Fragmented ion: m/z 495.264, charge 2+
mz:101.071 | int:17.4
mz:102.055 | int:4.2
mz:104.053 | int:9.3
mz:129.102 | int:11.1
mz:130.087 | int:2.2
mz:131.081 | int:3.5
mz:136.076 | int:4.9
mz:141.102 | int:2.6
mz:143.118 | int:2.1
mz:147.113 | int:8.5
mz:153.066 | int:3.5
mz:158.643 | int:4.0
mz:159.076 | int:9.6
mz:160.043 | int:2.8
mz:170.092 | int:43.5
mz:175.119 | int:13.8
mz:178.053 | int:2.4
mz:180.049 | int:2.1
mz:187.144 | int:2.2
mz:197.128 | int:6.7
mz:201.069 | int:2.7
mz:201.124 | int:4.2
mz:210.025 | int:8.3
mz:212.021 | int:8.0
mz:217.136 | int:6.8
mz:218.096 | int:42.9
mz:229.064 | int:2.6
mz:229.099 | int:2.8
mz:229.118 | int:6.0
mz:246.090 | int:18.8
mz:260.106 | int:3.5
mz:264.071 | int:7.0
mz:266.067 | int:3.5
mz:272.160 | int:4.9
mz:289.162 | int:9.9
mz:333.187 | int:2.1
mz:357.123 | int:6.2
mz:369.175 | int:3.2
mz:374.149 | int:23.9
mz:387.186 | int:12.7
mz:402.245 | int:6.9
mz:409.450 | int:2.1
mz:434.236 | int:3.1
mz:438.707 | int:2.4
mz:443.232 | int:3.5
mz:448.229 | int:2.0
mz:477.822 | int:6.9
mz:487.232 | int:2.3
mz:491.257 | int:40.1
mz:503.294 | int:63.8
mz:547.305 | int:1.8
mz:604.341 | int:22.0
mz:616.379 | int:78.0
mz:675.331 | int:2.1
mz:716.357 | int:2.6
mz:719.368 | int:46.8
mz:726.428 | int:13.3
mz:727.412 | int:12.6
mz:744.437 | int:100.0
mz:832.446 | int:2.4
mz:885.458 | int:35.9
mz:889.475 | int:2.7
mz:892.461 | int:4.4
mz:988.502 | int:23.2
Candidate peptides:
1) NMQITINR: 0.99
Chemical formula: C40H72N14O13S
Matched intensity: 52%
Bond coverage: 6 of 7
Protein's organism: Homo sapiens
Precursor neutral mass: 988.513 Da
Order taken from the database: N1-M2
Peak annotations: y6 = 744.437, y5 = 616.379, y4 = 503.294, a2 = 218.096, b3 = 374.149, b2 = 246.090, immonium Q = 101.071, y1 = 175.119, y6-H2O = 726.428, y6-NH3 = 727.412, y2 = 289.162, immonium M = 104.053, y3 = 402.245, b3-NH3 = 357.123, int MQ = 260.106, b2-NH3 = 229.064, b4 = 487.232

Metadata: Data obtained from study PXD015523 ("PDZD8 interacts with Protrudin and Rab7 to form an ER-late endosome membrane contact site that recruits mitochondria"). Sample from Homo sapiens. enzyme=trypsin. Instrument of acquisition: Q Exactive Plus. Fragments with a clear isotope pattern were recalculated as singly charged ions.